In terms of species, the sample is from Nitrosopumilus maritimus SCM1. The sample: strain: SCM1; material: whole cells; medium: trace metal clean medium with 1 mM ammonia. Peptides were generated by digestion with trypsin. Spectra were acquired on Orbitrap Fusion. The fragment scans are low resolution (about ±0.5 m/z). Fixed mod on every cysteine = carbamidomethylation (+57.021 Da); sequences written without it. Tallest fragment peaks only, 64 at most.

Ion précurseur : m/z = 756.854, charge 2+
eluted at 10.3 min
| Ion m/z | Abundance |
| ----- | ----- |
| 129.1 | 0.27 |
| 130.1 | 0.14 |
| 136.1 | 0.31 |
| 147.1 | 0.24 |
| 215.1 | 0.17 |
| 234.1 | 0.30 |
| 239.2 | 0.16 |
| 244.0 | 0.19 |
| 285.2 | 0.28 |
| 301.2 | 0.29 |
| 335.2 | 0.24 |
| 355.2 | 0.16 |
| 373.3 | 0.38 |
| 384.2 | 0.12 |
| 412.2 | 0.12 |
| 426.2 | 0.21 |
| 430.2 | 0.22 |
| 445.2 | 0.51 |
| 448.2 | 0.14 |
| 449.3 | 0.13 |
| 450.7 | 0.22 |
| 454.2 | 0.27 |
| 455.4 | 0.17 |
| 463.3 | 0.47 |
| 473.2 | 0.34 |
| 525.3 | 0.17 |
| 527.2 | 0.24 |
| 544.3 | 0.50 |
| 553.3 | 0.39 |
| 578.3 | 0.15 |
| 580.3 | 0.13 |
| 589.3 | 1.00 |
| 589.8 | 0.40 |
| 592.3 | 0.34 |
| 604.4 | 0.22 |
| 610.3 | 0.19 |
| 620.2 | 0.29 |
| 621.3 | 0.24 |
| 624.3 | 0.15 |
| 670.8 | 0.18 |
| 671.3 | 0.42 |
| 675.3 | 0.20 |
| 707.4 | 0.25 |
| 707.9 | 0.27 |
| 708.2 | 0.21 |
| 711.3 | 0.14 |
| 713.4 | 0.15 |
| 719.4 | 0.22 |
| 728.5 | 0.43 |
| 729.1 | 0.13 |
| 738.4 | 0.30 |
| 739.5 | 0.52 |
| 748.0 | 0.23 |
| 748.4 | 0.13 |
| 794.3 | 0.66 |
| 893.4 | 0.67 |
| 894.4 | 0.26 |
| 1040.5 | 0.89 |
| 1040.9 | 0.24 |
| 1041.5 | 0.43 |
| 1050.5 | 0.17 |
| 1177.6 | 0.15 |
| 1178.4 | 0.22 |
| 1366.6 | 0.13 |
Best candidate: TAYHFVSEDGATSK
Match probability: 99%
Mods: none; Chemical formula: C66H97N17O24; Calculated monoisotopic mass: 1511.6892 Da; Bonds covered: 11 of 13; From protein: acetate--CoA ligase (Nmar_0866, A9A1C7); Protein positions: 99-112; Taxon: Nitrosopumilus maritimus; Order taken from the database: T1-A2, G10-A11
Annotation: y1 = 147.1; y2 = 234.1; y3 = 335.2; y5 = 463.3; y6 = 578.3; y7 = 707.4; y8 = 794.3; y9 = 893.4; y10 = 1040.5; y11 = 1177.6; y11(2+) = 589.3; y12(2+) = 671.3; b4 = 473.2; b5 = 620.2; b6 = 719.4; b9 = 1050.5; b11 = 1178.4; b13 = 1366.6; y1-H2O = 129.1; a5 = 592.3; a4 or y5-H2O = 445.2; parent-H2O(2+) = 748.0; imm Y = 136.1; y9 M+1 = 894.4